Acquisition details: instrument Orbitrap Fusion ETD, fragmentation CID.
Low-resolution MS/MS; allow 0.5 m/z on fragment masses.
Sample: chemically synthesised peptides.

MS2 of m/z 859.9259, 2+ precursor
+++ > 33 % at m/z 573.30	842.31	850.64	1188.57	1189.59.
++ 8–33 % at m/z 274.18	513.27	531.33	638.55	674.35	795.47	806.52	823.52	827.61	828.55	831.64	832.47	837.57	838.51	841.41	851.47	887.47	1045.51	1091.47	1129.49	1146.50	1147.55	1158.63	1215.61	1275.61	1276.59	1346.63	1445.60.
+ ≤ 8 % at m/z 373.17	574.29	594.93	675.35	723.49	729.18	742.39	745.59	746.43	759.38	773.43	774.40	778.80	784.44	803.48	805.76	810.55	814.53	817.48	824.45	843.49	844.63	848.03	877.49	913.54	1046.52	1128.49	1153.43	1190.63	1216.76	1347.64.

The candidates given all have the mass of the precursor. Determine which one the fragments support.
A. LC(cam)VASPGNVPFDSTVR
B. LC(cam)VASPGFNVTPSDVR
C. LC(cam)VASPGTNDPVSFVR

B, LC(cam)VASPGFNVTPSDVR.

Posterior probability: 90%
Fragment annotation: [(274.18, "y2 or b2"), (373.17, "b3"), (513.27, "b5-H2O"), (531.33, "b5"), (573.30, "y5"), (574.29, "y5 M+1"), (594.93, "y11^2"), (638.55, "y12^2"), (674.35, "y6"), (675.35, "y6 M+1"), (723.49, "y14^2"), (773.43, "y7"), (803.48, "y15^2"), (814.53, "b8-H2O"), (832.47, "b8"), (850.64, "parent-H2O^2"), (887.47, "y8"), (1045.51, "b10"), (1046.52, "b10 M+1"), (1091.47, "y10"), (1128.49, "b11-H2O"), (1129.49, "b11-NH3"), (1146.50, "b11"), (1147.55, "b11 M+1"), (1188.57, "y11"), (1189.59, "y11 M+1"), (1215.61, "a12"), (1275.61, "y12"), (1276.59, "y12 M+1"), (1346.63, "y13"), (1347.64, "y13 M+1"), (1445.60, "b14 or y14")]